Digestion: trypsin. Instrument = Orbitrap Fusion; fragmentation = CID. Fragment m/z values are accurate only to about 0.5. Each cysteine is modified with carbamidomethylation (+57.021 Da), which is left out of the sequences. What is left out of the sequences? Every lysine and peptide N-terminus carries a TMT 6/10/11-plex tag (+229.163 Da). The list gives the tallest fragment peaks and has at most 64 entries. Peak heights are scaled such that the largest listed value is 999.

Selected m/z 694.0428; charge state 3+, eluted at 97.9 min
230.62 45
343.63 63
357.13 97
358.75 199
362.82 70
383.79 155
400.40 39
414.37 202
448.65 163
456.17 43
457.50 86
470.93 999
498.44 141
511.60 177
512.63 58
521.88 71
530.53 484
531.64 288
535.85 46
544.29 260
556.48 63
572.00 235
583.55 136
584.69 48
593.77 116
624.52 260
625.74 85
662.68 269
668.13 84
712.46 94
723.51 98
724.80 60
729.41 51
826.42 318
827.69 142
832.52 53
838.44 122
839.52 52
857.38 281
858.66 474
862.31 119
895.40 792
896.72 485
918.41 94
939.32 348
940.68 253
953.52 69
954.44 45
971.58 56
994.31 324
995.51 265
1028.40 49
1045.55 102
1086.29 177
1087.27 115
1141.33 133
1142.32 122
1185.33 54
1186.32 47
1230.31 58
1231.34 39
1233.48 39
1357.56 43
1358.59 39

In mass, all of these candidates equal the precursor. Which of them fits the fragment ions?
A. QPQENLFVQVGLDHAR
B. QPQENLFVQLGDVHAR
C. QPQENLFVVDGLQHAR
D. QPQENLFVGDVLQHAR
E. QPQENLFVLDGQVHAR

Choose D, QPQENLFVGDVLQHAR. The matched b and y ions number 16 for A, 14 for B, 15 for C, 18 for D and 13 for E.

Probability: 99%
Assigned peaks: 448.65 y8^2 | 593.77 b8^2 | 624.52 y5 | 712.46 b4 | 723.51 y6 | 826.42 b5 | 838.44 y7 | 839.52 y7+i | 862.31 y15^2 | 895.40 y8 | 918.41 b14^2 | 939.32 b6 | 953.52 b15^2 | 994.31 y9 | 1141.33 y10 | 1357.56 b10 | 1358.59 b10+i